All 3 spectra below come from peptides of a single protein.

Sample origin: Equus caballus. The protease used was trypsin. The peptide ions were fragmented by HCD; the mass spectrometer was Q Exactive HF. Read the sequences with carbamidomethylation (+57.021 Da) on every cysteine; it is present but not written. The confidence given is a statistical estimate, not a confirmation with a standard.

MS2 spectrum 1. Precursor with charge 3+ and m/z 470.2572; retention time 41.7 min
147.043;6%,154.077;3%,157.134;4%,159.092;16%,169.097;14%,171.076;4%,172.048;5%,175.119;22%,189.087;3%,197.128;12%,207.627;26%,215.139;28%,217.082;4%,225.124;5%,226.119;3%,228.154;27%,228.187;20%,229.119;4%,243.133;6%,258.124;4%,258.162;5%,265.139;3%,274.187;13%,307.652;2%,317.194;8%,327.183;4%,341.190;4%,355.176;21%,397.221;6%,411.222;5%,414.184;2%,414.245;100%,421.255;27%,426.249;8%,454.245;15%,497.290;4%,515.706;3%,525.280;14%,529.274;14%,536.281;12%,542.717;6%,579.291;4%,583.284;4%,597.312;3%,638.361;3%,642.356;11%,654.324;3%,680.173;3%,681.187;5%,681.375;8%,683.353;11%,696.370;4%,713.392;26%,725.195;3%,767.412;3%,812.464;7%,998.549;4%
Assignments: 159.09 (imm W) | 169.10 (internal PA) | 175.12 (y1) | 207.63 (y4^2+) | 215.14 (a2) | 225.12 (b2-18) | 229.12 (internal LD) | 243.13 (b2) | 258.12 (internal AW) | 265.14 (y5^2+) | 317.19 (y3) | 355.18 (internal PAW) | 397.22 (y4-17) | 411.22 (b4) | 414.25 (y4) | 454.25 (internal PAWV) | 525.28 (internal PAWVA) | 529.27 (y5) | 579.29 (b5-18) | 597.31 (b5) | 642.36 (y6) | 696.37 (b6) | 713.39 (y7) | 767.41 (b7) | 812.46 (y8) | 998.55 (y9)
Possible sequences:
* EIPAWVALDPAAR (prob. 0.99)

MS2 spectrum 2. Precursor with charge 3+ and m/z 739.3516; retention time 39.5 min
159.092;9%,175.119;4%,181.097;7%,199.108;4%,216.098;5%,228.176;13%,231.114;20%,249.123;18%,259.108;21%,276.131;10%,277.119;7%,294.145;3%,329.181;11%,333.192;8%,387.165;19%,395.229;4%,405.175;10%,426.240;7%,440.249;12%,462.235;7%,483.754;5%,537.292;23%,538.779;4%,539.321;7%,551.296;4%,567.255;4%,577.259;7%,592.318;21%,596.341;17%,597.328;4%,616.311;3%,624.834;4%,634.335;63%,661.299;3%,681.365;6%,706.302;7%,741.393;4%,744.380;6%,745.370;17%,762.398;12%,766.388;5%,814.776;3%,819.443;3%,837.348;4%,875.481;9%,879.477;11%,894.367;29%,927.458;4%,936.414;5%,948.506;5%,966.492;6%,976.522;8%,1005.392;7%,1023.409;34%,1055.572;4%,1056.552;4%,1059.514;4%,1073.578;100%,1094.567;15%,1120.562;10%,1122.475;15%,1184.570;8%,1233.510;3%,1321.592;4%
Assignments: 159.09 (imm W) | 329.18 (b3) | 426.24 (b4) | 462.24 (y3) | 483.75 (b9^2+) | 538.78 (b10-18^2+) | 539.32 (b5) | 551.30 (internal PLGPW) | 577.26 (y4) | 596.34 (b6) | 597.33 (b11^2+) | 706.30 (y5) | 837.35 (y6) | 879.48 (b8) | 894.37 (y7) | 948.51 (b9-18) | 966.49 (b9) | 1005.39 (y8-18) | 1023.41 (y8) | 1094.57 (b10) | 1122.48 (y9) | 1233.51 (y10-17)
Possible sequences:
* KAEPLGPWSQVEGMEDWEK (prob. 0.99)
Probable co-eluting peptide: EFQPTIQPGFWK [z=2] - 277.12 (b2) | 333.19 (y2) | 405.18 (b3) | 634.34 (y5) | 762.40 (y6) | 875.48 (y7) | 976.52 (y8) | 1073.58 (y9)

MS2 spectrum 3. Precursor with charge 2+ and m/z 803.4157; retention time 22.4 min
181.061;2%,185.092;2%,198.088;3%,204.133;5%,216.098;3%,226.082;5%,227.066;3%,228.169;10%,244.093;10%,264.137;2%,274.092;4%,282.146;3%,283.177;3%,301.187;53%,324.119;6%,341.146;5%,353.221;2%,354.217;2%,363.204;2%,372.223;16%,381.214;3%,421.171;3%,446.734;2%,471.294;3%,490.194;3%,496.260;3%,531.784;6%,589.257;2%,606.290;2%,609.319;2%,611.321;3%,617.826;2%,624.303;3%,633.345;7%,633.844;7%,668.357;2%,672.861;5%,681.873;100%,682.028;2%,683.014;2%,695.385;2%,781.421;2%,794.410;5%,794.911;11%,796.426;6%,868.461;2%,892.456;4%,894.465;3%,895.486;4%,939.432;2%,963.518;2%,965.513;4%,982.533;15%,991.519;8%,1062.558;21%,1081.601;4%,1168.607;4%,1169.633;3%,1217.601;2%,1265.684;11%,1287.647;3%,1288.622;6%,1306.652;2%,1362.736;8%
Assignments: 185.09 (internal PS) | 204.13 (y2) | 216.10 (a2) | 226.08 (b2-18) | 227.07 (b2-17) | 244.09 (b2) | 264.14 (internal PPS-18) | 282.15 (internal PPS) | 283.18 (y3-18) | 301.19 (y3) | 324.12 (b3-17) | 341.15 (b3) | 372.22 (y4) | 381.21 (internal PPSV) | 421.17 (b4-17) | 471.29 (y5) | 606.29 (b6-18) | 624.30 (b6) | 633.35 (y13^2+) | 633.84 (y13^2+ iso1) | 672.86 (y14-18^2+) | 681.87 (y14^2+) | 695.39 (y7) | 794.41 (precursor-18^2+) | 794.91 (precursor-17^2+) | 796.43 (y8) | 965.51 (y10-17) | 982.53 (y10) | 1081.60 (y11) | 1265.68 (y13) | 1288.62 (b13-17) | 1362.74 (y14)
Possible sequences:
* QDPPSVSVTSHVAPGK (prob. 0.99)

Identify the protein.
Zinc-alpha-2-glycoprotein (AZGP1, A0A3Q2I8Y6).

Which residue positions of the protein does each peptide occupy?
KAEPLGPWSQVEGMEDWEK (92-110), EIPAWVALDPAAR (175-187), QDPPSVSVTSHVAPGK (229-244).

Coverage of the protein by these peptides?
14% coverage, from 48 of 337 residues.